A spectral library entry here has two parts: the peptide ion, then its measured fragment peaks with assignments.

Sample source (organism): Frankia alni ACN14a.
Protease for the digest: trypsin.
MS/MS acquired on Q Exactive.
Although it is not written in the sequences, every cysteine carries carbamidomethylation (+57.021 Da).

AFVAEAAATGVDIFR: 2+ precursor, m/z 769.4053
(110.072,690)
(120.081,2683) <Imm-F>
(129.103,616)
(136.076,867)
(143.118,718) <internal VA-CO>
(171.113,1816) <internal VA>
(175.119,3076) <y1>
(191.118,4702) <a2>
(201.087,1601) <internal AE>
(219.113,9999) <b2>
(219.147,614)
(272.124,2885) <internal AEA>
(273.159,1123)
(290.150,855)
(300.154,1268) <internal VAE>
(318.181,5546) <b3>
(322.188,1177) <y2>
(343.161,1118) <internal AEAA>
(371.196,1008) <internal VAEA>
(389.218,1584) <b4>
(419.186,680)
(435.272,3784) <y3>
(473.239,707)
(518.261,916) <b5>
(544.276,804)
(550.298,1586) <y4>
(589.299,1144) <b6>
(649.368,712) <y5>
(660.339,851) <b7>
(701.397,642)
(706.390,5019) <y6>
(807.438,6137) <y7>
(860.461,615) <y8-H2O>
(878.474,7865) <y8>
(949.510,8022) <y9>
(1020.548,7421) <y10>
(1131.582,870) <y11-H2O>
(1149.590,4699) <y11>
(1220.628,5297) <y12>
(1319.693,981) <y13>
Assignment confidence: 0.99

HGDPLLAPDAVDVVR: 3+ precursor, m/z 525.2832
(110.072,2553) <Imm-H>
(120.081,8266)
(129.102,2066)
(136.076,6367)
(143.118,9999) <internal AV-CO>
(171.113,4990) <internal AV>
(175.119,8520) <y1>
(187.144,2324)
(204.135,1798)
(213.087,3803) <internal DP>
(215.139,2032)
(219.150,3213)
(249.123,2817)
(284.123,2189) <internal APD>
(310.115,4243) <b3>
(373.257,2746) <y3>
(407.164,1792) <b4>
(435.737,5512) <y8++>
(477.796,3537)
(488.284,3991) <y4>
(520.252,8539) <b5>
(559.323,1522)
(587.352,2239) <y5>
(591.308,1852)
(616.864,3869)
(620.362,5136)
(633.336,5473) <b6>
(658.389,5815) <y6>
(660.372,2536)
(674.378,2558)
(701.894,6303)
(704.374,3261) <b7>
(722.353,1548)
(737.412,3340)
(739.898,3020)
(773.420,6396) <y7>
(802.370,2578)
(835.437,1594)
(870.469,8627) <y8>
(878.484,3523)
Assignment confidence: 0.99

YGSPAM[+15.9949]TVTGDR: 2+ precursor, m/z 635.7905
(110.072,1172)
(129.103,3601)
(130.087,834)
(136.076,3752) <Imm-Y>
(141.102,940) <internal PA-CO>
(147.113,1689)
(157.097,614) <internal SP-CO>
(169.097,1954) <internal PA>
(175.119,2536) <y1>
(185.092,724) <internal SP>
(187.144,7338)
(215.139,1997)
(221.092,3632) <b2>
(238.119,2942)
(240.134,664)
(308.124,1296) <b3>
(316.132,927) <internal PAM[+15.9949]>
(347.168,1005) <y3>
(419.240,687)
(448.215,2397) <y4>
(450.233,1682) <y9-CH4SO++>
(473.227,1119) <y9-H2O++>
(482.232,9999) <y9++>
(484.743,695)
(516.741,1045) <y10-H2O++>
(525.749,1723) <y10++>
(545.254,651) <y11-H2O++>
(547.284,1512) <y5>
(571.358,3523)
(648.332,3444) <y6>
(680.855,1437)
(731.370,2489) <y7-CH4SO>
(744.901,625)
(795.367,3022) <y7>
(802.405,1279) <y8-CH4SO>
(844.942,1215)
(866.407,1914) <y8>
(899.457,2114) <y9-CH4SO>
(963.455,2212) <y9>
(1107.513,653) <y11>
Assignment confidence: 0.99

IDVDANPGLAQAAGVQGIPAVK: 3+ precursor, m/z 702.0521
(147.113,758) <y1>
(155.082,426) <internal PG>
(169.097,1362) <internal PA>
(200.103,1418) <internal AQ>
(201.124,1237) <a2>
(228.134,447) <internal VQ>
(229.118,1822) <b2>
(246.181,1110) <y2>
(268.166,2086) <internal PGL>
(271.140,591) <internal AQA>
(299.172,576) <internal QGI>
(330.128,429) <internal DVD>
(339.203,845) <internal PGLA>
(342.177,518) <internal AQAA>
(347.716,425)
(391.688,656)
(401.166,526) <internal DVDA>
(414.271,9999) <y4>
(448.230,688)
(450.233,461)
(467.262,1487) <internal PGLAQ>
(483.749,607)
(538.299,743) <internal PGLAQA>
(583.289,525)
(584.377,2451) <y6>
(611.264,690) <b6-NH3>
(628.293,1433) <b6>
(694.427,433)
(695.409,1431) <y7-NH3>
(712.436,1858) <y7>
(738.929,509) <y16++>
(782.366,1575) <b8>
(811.505,604) <y8>
(868.526,2683) <y9>
(895.453,1089) <b9>
(939.573,1741)
(950.495,484)
(966.489,442) <b10>
(1010.602,1197) <y11>
(1209.694,449) <y13>
Assignment confidence: 0.99

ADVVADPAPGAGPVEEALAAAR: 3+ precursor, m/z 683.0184
(155.082,1672) <internal PG>
(157.134,1707) <internal AL-CO>
(159.077,3227) <a2>
(159.092,1747)
(169.134,2373) <internal PV-CO>
(175.119,4459) <y1>
(185.129,1688) <internal AL>
(187.071,3803) <b2>
(197.129,1480) <internal PV>
(226.119,2011) <internal APG>
(229.117,2045) <internal VE>
(244.093,4702)
(272.172,2768)
(283.140,1539) <internal PGAG>
(284.123,2278) <internal ADP>
(286.140,6615) <b3>
(317.193,1939) <y3>
(357.173,1918)
(385.208,2314) <b4>
(388.231,3087) <y4>
(501.315,2683) <y5>
(572.355,3090) <y6>
(635.349,2540)
(654.849,9999) <y14++>
(670.869,3646)
(690.388,1882)
(701.396,3693) <y7>
(743.371,2053)
(744.397,3379)
(787.919,5140)
(803.483,1634)
(815.477,1490)
(830.437,5096) <y8>
(845.432,8048)
(929.501,1874) <y9>
(930.482,2982)
(1026.560,3379) <y10>
(1083.582,3442) <y11>
(1148.656,3983)
(1308.693,3103) <y14>
Assignment confidence: 0.99